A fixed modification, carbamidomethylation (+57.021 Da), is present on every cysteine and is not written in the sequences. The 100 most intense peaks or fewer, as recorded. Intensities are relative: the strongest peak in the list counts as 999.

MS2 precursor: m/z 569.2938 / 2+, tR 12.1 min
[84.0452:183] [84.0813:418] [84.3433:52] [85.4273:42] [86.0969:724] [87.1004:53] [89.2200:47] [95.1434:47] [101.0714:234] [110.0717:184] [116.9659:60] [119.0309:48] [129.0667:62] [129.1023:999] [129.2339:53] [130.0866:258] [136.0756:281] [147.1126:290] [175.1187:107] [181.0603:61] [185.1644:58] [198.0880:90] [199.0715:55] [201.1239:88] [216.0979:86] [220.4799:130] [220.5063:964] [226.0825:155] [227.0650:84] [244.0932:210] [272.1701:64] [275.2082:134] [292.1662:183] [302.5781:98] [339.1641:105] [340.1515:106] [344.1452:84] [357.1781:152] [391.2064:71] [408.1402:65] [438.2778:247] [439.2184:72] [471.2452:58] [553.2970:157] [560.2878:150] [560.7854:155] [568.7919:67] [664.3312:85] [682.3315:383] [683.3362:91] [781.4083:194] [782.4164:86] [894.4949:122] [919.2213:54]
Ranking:
1) QDLVEDYKK (confident, 99%)
Modified residues: none; Precursor mass error: +1.5 ppm; Explained intensity: 70%; Cleavages seen: 6 of 8; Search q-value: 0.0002; Protein's organism: Homo sapiens; Termini: one end was not made by the enzyme; Residues the ladder does not order: Q1-D2, D6-Y7
Ion assignments: 147.1126 is y1; 275.2082 is y2; 553.2970 is y4; 682.3315 is y5; 781.4083 is y6; 391.2064 is y6++; 894.4949 is y7; 244.0932 is b2; 357.1781 is b3; 129.1023 is y1-H2O; 130.0866 is y1-NH3; 664.3312 is y5-H2O; 226.0825 is b2-H2O; 227.0650 is b2-NH3; 339.1641 is b3-H2O; 340.1515 is b3-NH3; 439.2184 is b4-NH3; 101.0714 is a1; 216.0979 is a2; 560.2878 is prec-H2O++; 560.7854 is prec-NH3++; 292.1662 is internal YK; 344.1452 is internal VED; 408.1402 is internal EDY; 84.0452 is imm E-H2O; 84.0813 is imm K-NH3; 86.0969 is imm L/I; 136.0756 is imm Y; 87.1004 is imm L/I 13C; 683.3362 is y5 13C; 782.4164 is y6 13C

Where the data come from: Proteins were cut into peptides with trypsin. Spectra were recorded on Q Exactive HF using HCD fragmentation.